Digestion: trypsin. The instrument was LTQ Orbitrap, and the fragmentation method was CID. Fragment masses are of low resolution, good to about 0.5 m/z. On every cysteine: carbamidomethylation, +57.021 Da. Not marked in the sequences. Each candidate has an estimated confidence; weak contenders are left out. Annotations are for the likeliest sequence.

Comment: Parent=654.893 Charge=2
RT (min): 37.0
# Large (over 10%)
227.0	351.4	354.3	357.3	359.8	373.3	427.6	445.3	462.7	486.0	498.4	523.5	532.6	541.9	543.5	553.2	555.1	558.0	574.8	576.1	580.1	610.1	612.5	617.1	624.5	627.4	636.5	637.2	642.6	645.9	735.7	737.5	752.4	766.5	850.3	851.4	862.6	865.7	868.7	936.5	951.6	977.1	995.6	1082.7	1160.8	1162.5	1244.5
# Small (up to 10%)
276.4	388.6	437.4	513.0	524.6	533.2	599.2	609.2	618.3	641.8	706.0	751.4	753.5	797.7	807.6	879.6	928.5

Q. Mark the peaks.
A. y10 at 1082.7, y10 2+ at 541.9, b9 at 936.5, y9 at 995.6, precursor-H2O 2+ at 645.9, y3 at 373.3, y5 at 543.5, b7 at 766.5, y9 2+ at 498.4, y7-NH3 at 752.4

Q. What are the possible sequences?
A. LISPEILGLPEK, very strong

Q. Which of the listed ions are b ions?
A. b7 and b9.